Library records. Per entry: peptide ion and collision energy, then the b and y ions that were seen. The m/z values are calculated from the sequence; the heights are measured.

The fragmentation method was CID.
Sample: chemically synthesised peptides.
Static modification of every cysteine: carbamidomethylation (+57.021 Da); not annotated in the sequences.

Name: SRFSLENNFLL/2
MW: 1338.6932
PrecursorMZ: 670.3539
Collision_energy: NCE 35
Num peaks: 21
244.140 2 b2
245.186 8 y2
391.209 1 b3
392.254 1 y3
474.730 1 b8^2+
478.241 2 b4
506.297 1 y4
548.265 25 b9^2+
591.325 18 b5
604.807 100 b10^2+
620.340 4 y5
626.838 1 y10^2+
720.367 6 b6
749.383 4 y6
834.410 4 b7
862.467 1 y7
948.453 5 b8
949.499 3 y8
1095.522 21 b9
1096.567 12 y9
1208.606 3 b10

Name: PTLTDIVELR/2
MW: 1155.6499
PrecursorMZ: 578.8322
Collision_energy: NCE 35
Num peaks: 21
175.119 4 y1
199.108 21 b2
288.203 17 y2
312.192 10 b3
315.203 1 y5^2+
413.239 30 b4
417.246 24 y3
423.240 4 y7^2+
479.782 7 y8^2+
516.314 49 y4
528.266 41 b5
530.306 5 y9^2+
629.398 44 y5
641.350 16 b6
740.419 10 b7
744.425 59 y6
845.473 98 y7
869.461 11 b8
958.557 100 y8
982.546 6 b9
1059.604 22 y9

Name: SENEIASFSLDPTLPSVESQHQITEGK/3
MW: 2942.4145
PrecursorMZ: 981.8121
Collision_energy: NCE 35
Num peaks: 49
331.125 1 b3
333.177 1 y3
338.187 1 y6^2+
434.225 2 y4
460.167 5 b4
514.262 1 y9^2+
547.309 2 y5
573.251 5 b5
578.783 2 y10^2+
628.318 2 y11^2+
644.289 7 b6
671.833 1 y12^2+
675.367 2 y6
720.360 25 y13^2+
731.321 5 b7
776.902 5 y14^2+
812.426 2 y7
827.426 3 y15^2+
875.952 70 y16^2+
878.389 14 b8
933.466 49 y17^2+
940.485 1 y8
965.421 9 b9
990.008 4 y18^2+
1027.517 2 y9
1033.524 94 y19^2+
1078.505 5 b10
1107.058 42 y20^2+
1135.035 2 b21^2+
1150.574 68 y21^2+
1156.559 2 y10
1186.092 100 y22^2+
1193.532 11 b11
1199.064 1 b22^2+
1255.606 1 b23^2+
1255.628 1 y11
1290.585 1 b12
1307.156 3 y24^2+
1342.660 1 y12
1370.651 1 b25^2+
1399.162 1 b26^2+
1428.698 1 y26^2+
1439.713 7 y13
1504.717 4 b14
1552.797 1 y14
1601.769 1 b15
1750.897 1 y16
1787.870 1 b17
1865.924 1 y17

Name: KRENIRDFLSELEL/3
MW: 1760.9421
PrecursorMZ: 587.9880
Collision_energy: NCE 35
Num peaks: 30
207.627 1 b3^2+
261.145 6 y2
264.648 1 b4^2+
285.203 1 b2
321.190 1 b5^2+
374.229 3 y3
414.246 1 b3
456.754 8 b7^2+
503.271 2 y4
528.289 1 b4
530.288 4 b8^2+
590.303 1 y5
630.346 4 b10^2+
641.373 1 b5
674.859 1 y11^2+
694.868 56 b11^2+
703.387 1 y6
739.380 1 y12^2+
797.474 1 b6
815.931 100 b13^2+
850.456 2 y7
912.501 1 b7
965.483 1 y8
1059.569 1 b8
1121.584 1 y9
1172.653 1 b9
1234.668 1 y10
1259.686 1 b10
1348.711 1 y11
1501.812 1 b12

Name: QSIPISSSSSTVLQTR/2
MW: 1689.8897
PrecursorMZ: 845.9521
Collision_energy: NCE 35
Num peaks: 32
276.167 6 y2
329.182 14 b3
404.225 6 y3
426.235 3 b4
446.248 5 y8^2+
517.309 20 y4
533.280 1 y10^2+
539.319 3 b5
616.378 9 y5
626.351 3 b6
633.338 4 y12^2+
681.865 100 y13^2+
713.383 8 b7
717.425 11 y6
738.407 25 y14^2+
800.415 6 b8
804.457 17 y7
887.447 1 b9
891.489 11 y8
974.479 2 b10
978.521 18 y9
1065.553 16 y10
1075.527 5 b11
1152.585 30 y11
1174.595 6 b12
1265.670 3 y12
1287.679 2 b13
1362.722 86 y13
1415.738 4 b14
1475.806 1 y14
1516.785 3 b15
1562.838 1 y15

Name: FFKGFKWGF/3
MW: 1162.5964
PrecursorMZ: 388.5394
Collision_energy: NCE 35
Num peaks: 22
166.086 11 y1
212.123 1 b3^2+
223.108 3 y2
240.634 1 b4^2+
269.145 1 y4^2+
295.144 4 b2
314.168 2 b5^2+
371.190 4 y6^2+
378.216 4 b6^2+
409.187 3 y3
423.239 1 b3
435.237 29 y7^2+
471.255 3 b7^2+
480.261 1 b4
499.766 23 b8^2+
508.771 100 y8^2+
537.282 7 y4
627.329 2 b5
684.350 1 y5
741.372 10 y6
755.424 1 b6
869.467 1 y7

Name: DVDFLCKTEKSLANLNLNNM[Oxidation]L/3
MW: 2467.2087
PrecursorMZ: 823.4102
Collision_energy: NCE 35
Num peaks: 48
279.137 8 y2
330.130 7 b3
393.180 13 y3
477.198 6 b4
490.231 7 b8^2+
507.223 21 y4
554.753 1 b9^2+
590.282 13 b5
618.800 5 b10^2+
620.307 23 y5
662.316 6 b11^2+
680.866 5 y12^2+
718.858 42 b12^2+
734.350 44 y6
745.388 9 y13^2+
750.313 11 b6
754.377 51 b13^2+
795.911 18 y14^2+
847.434 16 y7
859.959 31 y15^2+
867.940 93 b15^2+
878.408 4 b7
924.962 74 b16^2+
939.974 23 y16^2+
961.477 25 y8
979.455 6 b8
981.504 100 b17^2+
996.516 18 y17^2+
1032.514 18 y9
1038.525 87 b18^2+
1070.050 14 y18^2+
1095.547 77 b19^2+
1108.498 16 b9
1127.564 40 y19^2+
1145.598 7 y10
1169.064 36 b20^2+
1232.630 6 y11
1236.593 2 b10
1323.625 1 b11
1360.725 1 y12
1436.709 1 b12
1489.768 1 y13
1507.746 1 b13
1590.816 1 y14
1621.789 1 b14
1718.911 1 y15
1734.873 1 b15
1848.916 1 b16

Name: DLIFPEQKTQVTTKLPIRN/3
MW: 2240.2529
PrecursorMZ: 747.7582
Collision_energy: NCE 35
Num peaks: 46
229.118 6 b2
250.153 1 y4^2+
289.162 1 y2
342.202 13 b3
370.742 1 y6^2+
402.246 1 y3
421.266 1 y7^2+
471.790 2 y8^2+
486.263 1 b8^2+
489.271 3 b4
499.299 17 y4
521.324 2 y9^2+
536.787 1 b9^2+
585.354 23 y10^2+
586.324 1 b5
612.383 12 y5
635.878 4 y11^2+
650.351 1 b11^2+
699.925 3 y12^2+
700.875 5 b12^2+
715.366 3 b6
740.478 4 y6
763.954 5 y13^2+
815.446 1 b14^2+
828.476 5 y14^2+
841.525 6 y7
843.425 2 b7
871.988 8 b15^2+
877.002 100 y15^2+
920.514 3 b16^2+
942.573 15 y8
950.536 54 y16^2+
971.520 1 b8
1007.078 12 y17^2+
1041.641 2 y9
1063.620 1 y18^2+
1072.567 1 b9
1169.700 1 y10
1200.626 1 b10
1270.748 1 y11
1299.694 1 b11
1398.843 1 y12
1400.742 1 b12
1501.790 1 b13
1526.901 1 y13
1629.885 1 b14

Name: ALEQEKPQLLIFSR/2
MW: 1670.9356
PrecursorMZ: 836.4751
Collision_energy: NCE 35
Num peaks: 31
262.151 1 y2
314.171 1 b3
409.219 6 y3
442.230 2 b4
487.295 1 y8^2+
519.285 1 b9^2+
522.303 7 y4
551.343 2 y9^2+
571.272 10 b5
615.864 1 y10^2+
632.369 1 b11^2+
635.388 4 y5
679.893 4 y11^2+
699.367 2 b6
744.414 10 y12^2+
748.472 4 y6
749.419 1 b13^2+
796.420 1 b7
800.956 2 y13^2+
876.530 2 y7
924.479 1 b8
973.583 100 y8
1037.563 2 b9
1101.678 18 y9
1150.647 4 b10
1230.720 8 y10
1263.731 5 b11
1358.779 2 y11
1410.799 1 b12
1487.822 1 y12
1497.831 1 b13

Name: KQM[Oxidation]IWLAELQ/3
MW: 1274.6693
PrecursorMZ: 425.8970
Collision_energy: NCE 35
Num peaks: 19
129.084 2 b2^2+
147.076 15 y1
257.161 1 b2
259.144 1 b4^2+
260.160 1 y2
352.183 1 b5^2+
389.203 1 y3
444.244 1 b7^2+
460.240 1 y4
508.765 3 b8^2+
517.280 2 b4
565.307 100 b9^2+
573.324 6 y5
703.360 1 b5
759.404 1 y6
816.444 1 b6
872.488 1 y7
887.481 1 b7
1016.523 1 b8

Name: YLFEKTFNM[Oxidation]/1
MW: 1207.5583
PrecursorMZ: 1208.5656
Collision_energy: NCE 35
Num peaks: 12
424.223 9 b3
427.165 1 y3
528.212 4 y4
553.266 33 b4
656.307 30 y5
681.361 36 b5
782.408 78 b6
785.350 19 y6
929.477 91 b7
932.418 31 y7
1043.520 100 b8
1045.502 2 y8

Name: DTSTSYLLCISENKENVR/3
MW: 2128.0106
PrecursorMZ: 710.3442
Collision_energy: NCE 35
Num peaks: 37
217.082 3 b2
259.140 1 y4^2+
274.187 1 y2
304.114 1 b3
323.188 1 y5^2+
380.209 1 y6^2+
388.230 1 y3
405.162 1 b4
444.730 6 y7^2+
488.246 5 y8^2+
492.194 1 b5
517.273 2 y4
544.788 3 y9^2+
624.804 14 y10^2+
645.368 2 y5
655.257 3 b6
681.346 13 y11^2+
737.888 12 y12^2+
768.341 3 b7
819.419 32 y13^2+
862.935 23 y14^2+
871.401 2 b15^2+
881.425 3 b8
888.453 1 y7
913.459 31 y15^2+
928.423 1 b16^2+
956.975 100 y16^2+
975.485 1 y8
977.957 3 b17^2+
1007.499 1 y17^2+
1041.456 1 b9
1088.569 1 y9
1154.540 1 b10
1241.572 2 b11
1248.600 1 y10
1370.614 1 b12
1484.657 1 b13

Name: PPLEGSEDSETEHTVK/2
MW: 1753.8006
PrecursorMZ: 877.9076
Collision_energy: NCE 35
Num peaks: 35
308.197 4 b3
347.229 9 y3
437.239 16 b4
484.288 18 y4
494.261 4 b5
523.243 1 y9^2+
581.293 4 b6
613.330 7 y5
631.281 2 y11^2+
659.792 5 y12^2+
704.797 46 b13^2+
710.336 12 b7
714.378 16 y6
724.313 8 y13^2+
755.321 100 b14^2+
780.855 14 y14^2+
804.855 58 b15^2+
825.362 72 b8
829.381 58 y15^2+
843.421 16 y7
912.395 7 b9
930.453 50 y8
1041.437 10 b10
1045.480 20 y9
1142.485 5 b11
1174.522 7 y10
1261.554 6 y11
1271.527 37 b12
1318.576 28 y12
1408.586 12 b13
1447.618 8 y13
1509.634 3 b14
1560.702 3 y14
1608.702 2 b15
1657.755 4 y15

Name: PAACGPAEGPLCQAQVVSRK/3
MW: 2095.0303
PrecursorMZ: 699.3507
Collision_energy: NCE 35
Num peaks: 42
240.134 6 b3
245.161 1 y4^2+
303.214 2 y2
390.246 5 y3
394.243 2 y7^2+
400.165 9 b4
457.186 7 b5
458.272 2 y8^2+
489.314 8 y4
538.287 3 y9^2+
554.239 1 b6
588.383 7 y5
625.276 4 b7
643.356 10 y11^2+
671.867 22 y12^2+
716.441 5 y6
736.388 9 y13^2+
754.319 14 b8
771.906 3 y14^2+
787.478 8 y7
811.340 8 b9
820.433 59 y15^2+
848.944 90 y16^2+
908.393 1 b10
915.537 4 y8
928.959 56 y17^2+
964.477 100 y18^2+
975.470 4 b19^2+
999.996 27 y19^2+
1021.477 5 b11
1075.568 3 y9
1181.508 2 b12
1188.652 1 y10
1285.704 1 y11
1309.566 1 b13
1342.726 3 y12
1380.604 1 b14
1508.662 1 b15
1542.806 1 y14
1607.730 1 b16
1639.858 1 y15
1793.831 1 b18